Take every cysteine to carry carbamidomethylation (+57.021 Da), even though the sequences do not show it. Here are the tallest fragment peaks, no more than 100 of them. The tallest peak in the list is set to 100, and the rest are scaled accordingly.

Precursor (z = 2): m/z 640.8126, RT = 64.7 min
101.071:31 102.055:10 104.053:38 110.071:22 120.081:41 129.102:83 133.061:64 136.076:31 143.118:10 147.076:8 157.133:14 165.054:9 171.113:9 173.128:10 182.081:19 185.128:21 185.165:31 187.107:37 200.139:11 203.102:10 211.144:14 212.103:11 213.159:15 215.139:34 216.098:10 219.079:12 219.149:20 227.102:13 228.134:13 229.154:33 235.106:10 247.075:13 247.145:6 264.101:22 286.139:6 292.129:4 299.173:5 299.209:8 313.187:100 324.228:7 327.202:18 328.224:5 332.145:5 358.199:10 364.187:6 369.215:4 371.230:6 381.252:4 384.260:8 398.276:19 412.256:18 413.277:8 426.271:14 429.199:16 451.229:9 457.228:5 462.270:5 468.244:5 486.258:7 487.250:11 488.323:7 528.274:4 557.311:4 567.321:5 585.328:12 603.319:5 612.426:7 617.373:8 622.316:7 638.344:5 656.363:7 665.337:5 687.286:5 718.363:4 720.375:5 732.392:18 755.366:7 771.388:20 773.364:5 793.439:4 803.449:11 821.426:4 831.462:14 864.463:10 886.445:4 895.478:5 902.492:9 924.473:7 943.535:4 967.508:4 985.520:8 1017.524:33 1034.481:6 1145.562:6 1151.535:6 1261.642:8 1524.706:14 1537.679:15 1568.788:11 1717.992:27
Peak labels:
| m/z | ion |
|---|---|
| 102.055 | imm. E |
| 104.053 | imm. M |
| 120.081 | imm. F |
| 133.061 | y1 |
| 219.149 | a2 |
| 247.075 | y2-NH3 |
| 247.145 | b2 |
| 264.101 | y2 |
| 286.139 | int DVA |
| 371.230 | int KLE |
| 457.228 | int LEDV |
| 486.258 | int KLED |
| 488.323 | b4 |
| 732.392 | b6 |
| 831.462 | b7 |
| 902.492 | b8 |
| 1017.524 | b9 |
| 1034.481 | y9 |
Candidate: FVKLEDVADMN, 99%
PTMs: none; Matched intensity: 23%; Precursor neutral mass: 1279.611 Da

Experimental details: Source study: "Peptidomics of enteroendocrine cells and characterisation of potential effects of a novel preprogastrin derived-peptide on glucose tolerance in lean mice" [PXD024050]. Organism(s): Mus musculus. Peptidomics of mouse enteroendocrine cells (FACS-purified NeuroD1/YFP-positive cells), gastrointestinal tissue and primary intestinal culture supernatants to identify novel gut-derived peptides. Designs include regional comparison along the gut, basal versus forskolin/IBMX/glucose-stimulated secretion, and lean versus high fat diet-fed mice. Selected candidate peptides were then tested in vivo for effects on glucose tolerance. Peptides analyzed as is, no protease digest. Mass spectrometer: Q Exactive.